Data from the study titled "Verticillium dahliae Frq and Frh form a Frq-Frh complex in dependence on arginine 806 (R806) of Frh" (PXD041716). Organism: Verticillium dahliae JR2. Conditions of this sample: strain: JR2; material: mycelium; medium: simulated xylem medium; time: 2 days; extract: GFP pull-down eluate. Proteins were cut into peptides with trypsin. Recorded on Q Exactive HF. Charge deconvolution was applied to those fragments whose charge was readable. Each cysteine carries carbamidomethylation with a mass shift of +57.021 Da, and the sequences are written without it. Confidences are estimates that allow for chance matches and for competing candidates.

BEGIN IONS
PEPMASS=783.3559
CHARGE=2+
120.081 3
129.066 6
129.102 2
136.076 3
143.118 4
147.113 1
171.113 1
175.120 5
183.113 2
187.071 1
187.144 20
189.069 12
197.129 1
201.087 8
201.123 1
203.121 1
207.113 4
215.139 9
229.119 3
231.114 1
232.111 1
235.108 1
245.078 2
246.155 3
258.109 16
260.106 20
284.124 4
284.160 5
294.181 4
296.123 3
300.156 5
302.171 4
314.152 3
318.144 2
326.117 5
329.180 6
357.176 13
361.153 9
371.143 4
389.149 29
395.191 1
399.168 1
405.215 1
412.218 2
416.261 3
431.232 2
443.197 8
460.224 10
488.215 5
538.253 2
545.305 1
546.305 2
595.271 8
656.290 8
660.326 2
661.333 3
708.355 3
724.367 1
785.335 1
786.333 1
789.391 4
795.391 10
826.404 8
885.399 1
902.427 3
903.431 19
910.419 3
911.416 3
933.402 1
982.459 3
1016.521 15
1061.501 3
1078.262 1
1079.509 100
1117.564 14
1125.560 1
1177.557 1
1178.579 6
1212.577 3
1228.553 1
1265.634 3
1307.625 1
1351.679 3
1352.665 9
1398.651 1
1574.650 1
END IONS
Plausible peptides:
1. MGAEVPADSLGDEFK | high, 90%
Theoretical neutral mass: 1564.7079 Da
Error: -6.8 ppm
Species: Verticillium dahliae
Observed mass: 1564.697 Da
Interpreted peaks: 120.081 [immonium F] | 129.102 [y1-H2O] | 147.113 [y1] | 189.069 [b2] | 232.111 [a3] | 258.109 [internal GAE] | 260.106 [b3] | 284.124 [internal PAD] | 294.181 [y2] | 300.156 [internal AEV] | 357.176 [internal GAEV] | 361.153 [a4] | 371.143 [b4-H2O] | 389.149 [b4] | 405.215 [y3-H2O] | 460.224 [a5] | 488.215 [b5] | 538.253 [y4] | 595.271 [y5] | 708.355 [y6] | 795.391 [y7] | 910.419 [y8] | 911.416 [y8 iso1]